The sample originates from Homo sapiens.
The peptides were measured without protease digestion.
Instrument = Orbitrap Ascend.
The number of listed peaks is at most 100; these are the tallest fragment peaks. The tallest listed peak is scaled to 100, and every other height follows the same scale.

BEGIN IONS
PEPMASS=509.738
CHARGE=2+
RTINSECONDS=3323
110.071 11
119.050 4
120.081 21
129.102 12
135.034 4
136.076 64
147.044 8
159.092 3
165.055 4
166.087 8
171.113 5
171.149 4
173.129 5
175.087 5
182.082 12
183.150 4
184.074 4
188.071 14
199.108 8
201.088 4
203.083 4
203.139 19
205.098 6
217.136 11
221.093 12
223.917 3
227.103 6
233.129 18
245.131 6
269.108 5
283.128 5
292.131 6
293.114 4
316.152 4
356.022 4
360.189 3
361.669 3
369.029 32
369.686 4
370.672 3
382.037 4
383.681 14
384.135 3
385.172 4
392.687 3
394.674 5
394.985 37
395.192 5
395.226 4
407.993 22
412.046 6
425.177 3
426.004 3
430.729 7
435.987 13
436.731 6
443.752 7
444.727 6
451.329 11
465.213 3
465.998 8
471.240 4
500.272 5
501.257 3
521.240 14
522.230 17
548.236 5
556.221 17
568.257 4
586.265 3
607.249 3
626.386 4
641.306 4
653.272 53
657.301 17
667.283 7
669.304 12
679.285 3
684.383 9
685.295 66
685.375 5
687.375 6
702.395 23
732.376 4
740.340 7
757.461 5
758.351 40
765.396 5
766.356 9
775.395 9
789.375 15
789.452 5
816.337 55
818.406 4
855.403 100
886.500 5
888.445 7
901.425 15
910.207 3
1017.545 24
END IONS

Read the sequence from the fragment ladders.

The precursor's neutral mass is 1017.461 Da, given m/z 509.738 and charge 2+.

y series from the C-terminal end, starting value H2O + H+ (19.018):
y2 203.139: +184.121 = a gap consistent with A + L/I
y4 471.240: +268.101 = a gap consistent with H + M
y5 586.265: +115.025 = D
y6 657.301: +71.036 = A
y7 758.351: +101.050 = T
y8 855.403: +97.052 = P
The last y ion falls 163.07 short of MH+, which corresponds to Y

With a proton (1.007) as the starting point, the b ladder from the N-terminus reads:
b? 548.236: +547.229 = a gap (residues unknown)
b? 685.295: +137.059 = H
b? 816.337: +131.042 = M
The whole peptide (MH+ - H2O) lies 184.12 above the last b ion, matching a gap consistent with A + L/I

Combined: YPTADHM<184.121>. These steps give only the mass of each gap.

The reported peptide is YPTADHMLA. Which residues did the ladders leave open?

184.121 Da is LA, whose residues add up to 184.121.
Total: 1017.459 Da calculated, 1017.461 Da from the precursor.

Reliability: very strong, 99%
Assigned peaks:
Imm-H: 110.07
Imm-Y: 136.08
y2: 203.14
a2: 233.13
y7-H2O^2: 370.67
internal-DHM: 384.14
internal-PTAD: 385.17
internal-TADH: 425.18
b8^2: 465.21
y4: 471.24
internal-PTADH: 522.23
b5: 548.24
y5-H2O: 568.26
y5: 586.27
internal-PTADHM: 653.27
y6: 657.30
b6-H2O: 667.28
b6: 685.30
y7-H2O: 740.34
y7: 758.35
b7: 816.34
y8: 855.40